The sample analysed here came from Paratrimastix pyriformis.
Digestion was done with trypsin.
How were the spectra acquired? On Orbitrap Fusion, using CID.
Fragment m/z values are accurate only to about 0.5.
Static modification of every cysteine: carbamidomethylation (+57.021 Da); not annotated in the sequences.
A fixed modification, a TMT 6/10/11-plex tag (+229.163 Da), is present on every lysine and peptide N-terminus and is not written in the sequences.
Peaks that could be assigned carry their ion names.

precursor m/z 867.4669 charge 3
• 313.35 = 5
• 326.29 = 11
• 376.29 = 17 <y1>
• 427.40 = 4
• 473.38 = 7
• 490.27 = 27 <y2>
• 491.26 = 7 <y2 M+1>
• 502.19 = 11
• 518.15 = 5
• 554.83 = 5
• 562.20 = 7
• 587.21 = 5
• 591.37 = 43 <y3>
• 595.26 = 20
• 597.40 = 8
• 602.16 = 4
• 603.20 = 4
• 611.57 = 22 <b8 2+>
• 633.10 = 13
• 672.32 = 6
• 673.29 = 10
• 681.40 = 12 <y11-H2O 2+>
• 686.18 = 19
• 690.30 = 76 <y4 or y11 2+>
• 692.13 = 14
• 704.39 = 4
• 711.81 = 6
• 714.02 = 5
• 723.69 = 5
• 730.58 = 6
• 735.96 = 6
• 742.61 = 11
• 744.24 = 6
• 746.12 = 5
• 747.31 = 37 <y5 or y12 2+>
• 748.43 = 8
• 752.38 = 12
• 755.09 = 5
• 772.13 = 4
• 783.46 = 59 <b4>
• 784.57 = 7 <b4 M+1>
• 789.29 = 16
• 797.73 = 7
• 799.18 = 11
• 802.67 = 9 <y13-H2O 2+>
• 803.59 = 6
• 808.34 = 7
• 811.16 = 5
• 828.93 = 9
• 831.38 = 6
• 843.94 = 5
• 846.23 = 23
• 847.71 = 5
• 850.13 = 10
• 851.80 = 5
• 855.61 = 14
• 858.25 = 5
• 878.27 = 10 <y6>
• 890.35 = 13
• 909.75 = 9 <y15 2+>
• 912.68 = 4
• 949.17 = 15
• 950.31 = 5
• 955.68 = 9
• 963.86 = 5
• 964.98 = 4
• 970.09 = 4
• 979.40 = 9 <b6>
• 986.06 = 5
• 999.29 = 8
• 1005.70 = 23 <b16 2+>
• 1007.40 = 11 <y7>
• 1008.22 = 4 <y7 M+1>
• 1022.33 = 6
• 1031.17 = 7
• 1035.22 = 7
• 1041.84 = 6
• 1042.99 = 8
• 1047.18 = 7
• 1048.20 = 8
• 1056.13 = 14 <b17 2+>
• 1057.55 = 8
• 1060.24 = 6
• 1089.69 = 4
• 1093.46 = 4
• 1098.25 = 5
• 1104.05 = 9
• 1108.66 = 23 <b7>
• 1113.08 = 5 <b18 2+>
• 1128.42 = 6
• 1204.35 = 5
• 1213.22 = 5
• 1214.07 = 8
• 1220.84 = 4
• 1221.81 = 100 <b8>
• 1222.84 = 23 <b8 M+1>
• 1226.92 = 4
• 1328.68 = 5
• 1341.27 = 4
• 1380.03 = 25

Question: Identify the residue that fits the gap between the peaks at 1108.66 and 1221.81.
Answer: Observed 113.15, residue mass 113.08, matched to leucine or isoleucine (L/I).

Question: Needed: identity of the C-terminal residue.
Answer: K (lysine).

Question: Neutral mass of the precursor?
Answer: 2599.379 Da, calculated as (m/z − 1.00728) × 3.

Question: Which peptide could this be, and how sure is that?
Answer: YYNIPVEIPAGFEMGVTNK
P(correct): 99%